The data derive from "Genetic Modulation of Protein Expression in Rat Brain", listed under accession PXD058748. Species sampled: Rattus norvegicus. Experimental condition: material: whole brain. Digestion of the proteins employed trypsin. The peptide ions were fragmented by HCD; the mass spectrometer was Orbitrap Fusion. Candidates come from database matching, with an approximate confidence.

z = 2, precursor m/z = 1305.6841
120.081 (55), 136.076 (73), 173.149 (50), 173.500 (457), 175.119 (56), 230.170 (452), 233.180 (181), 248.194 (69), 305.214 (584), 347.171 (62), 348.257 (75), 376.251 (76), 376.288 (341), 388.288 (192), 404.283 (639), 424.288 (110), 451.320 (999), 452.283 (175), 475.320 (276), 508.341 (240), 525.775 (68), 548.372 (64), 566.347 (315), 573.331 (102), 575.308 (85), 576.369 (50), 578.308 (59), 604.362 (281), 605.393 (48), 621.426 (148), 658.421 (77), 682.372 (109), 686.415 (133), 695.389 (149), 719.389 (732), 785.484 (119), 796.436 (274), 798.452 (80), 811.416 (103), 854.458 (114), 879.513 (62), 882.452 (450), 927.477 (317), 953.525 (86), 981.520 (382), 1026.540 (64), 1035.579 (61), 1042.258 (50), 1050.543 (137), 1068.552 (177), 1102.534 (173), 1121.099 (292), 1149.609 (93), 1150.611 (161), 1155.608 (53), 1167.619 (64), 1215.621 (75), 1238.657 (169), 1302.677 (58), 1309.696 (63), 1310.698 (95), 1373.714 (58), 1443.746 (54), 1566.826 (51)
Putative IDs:
#1 (+304.21)-VAEDYVSVAAFQVMTEDK(+304.21), 99%
Formula: C104[13C]14H186N22[15N]4O37S
Mass error: -0.3 ppm
Explained intensity: 62%
Backbone bonds with an ion: 16 of 17
Source protein: Ras-related protein Rab-24 (Rab24, A6KAU5)
Position in protein: 168-185
Organism: Rattus norvegicus
Neutral mass: 2609.354 Da
Peak assignments: 120.081 = imm. F, 136.076 = imm. Y, 305.214 = intact tag, 347.171 = internal-AFQ, 376.288 = a1, 404.283 = b1, 451.320 = y1, 475.320 = b2, 566.347 = y2, 576.369 = a3, 604.362 = b3, 695.389 = y3, 719.389 = b4, 796.436 = y4, 854.458 = a5, 882.452 = b5, 927.477 = y5, 953.525 = a6, 981.520 = b6, 1026.540 = y6, 1050.543 = b7-H2O, 1068.552 = b7, 1149.609 = b8-H2O, 1167.619 = b8, 1238.657 = b9, 1309.696 = b10, 1310.698 = b10 isotope, 1443.746 = y10